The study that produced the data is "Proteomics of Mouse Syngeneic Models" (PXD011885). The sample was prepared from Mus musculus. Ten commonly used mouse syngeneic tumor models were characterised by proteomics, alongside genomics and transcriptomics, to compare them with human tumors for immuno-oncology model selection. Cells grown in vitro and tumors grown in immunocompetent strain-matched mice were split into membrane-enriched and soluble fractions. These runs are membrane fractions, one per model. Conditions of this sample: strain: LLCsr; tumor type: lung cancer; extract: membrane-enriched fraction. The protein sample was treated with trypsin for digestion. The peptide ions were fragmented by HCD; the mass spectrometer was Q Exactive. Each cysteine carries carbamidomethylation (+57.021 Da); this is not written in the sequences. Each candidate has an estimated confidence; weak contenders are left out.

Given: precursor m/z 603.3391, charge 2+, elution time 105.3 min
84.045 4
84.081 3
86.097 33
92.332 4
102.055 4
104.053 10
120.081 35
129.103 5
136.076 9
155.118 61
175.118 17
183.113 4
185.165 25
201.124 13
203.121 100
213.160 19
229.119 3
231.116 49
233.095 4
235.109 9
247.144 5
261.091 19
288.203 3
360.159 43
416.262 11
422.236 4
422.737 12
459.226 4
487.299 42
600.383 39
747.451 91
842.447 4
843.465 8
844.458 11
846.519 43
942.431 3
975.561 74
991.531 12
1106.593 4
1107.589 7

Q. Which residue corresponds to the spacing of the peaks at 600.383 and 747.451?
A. The observed gap, 147.068, agrees with the residue mass of phenylalanine (F), 147.068.

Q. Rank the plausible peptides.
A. VMEVFLAQLR
Est. probability: 99%

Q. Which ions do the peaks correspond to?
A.
| m/z | ion |
|---|---|
| 203.12 | a2 |
| 747.45 | y6 |
| 975.56 | y8 |
| 231.12 | b2 |
| 360.16 | b3 |
| 846.52 | y7 |
| 487.30 | y4 |
| 600.38 | y5 |
| 120.08 | F immonium |
| 86.10 | L/I immonium |
| 261.09 | int. ME |
| 175.12 | y1 |
| 201.12 | int. EV-CO |
| 416.26 | y3 |
| 104.05 | M immonium |
| 247.14 | int. VF |
| 459.23 | b4 |
| 102.06 | E immonium |
| 1106.59 | y9 |
| 84.05 | E-H2O immonium |
| 233.10 | int. ME-CO |
| 229.12 | int. EV |
| 288.20 | y2 |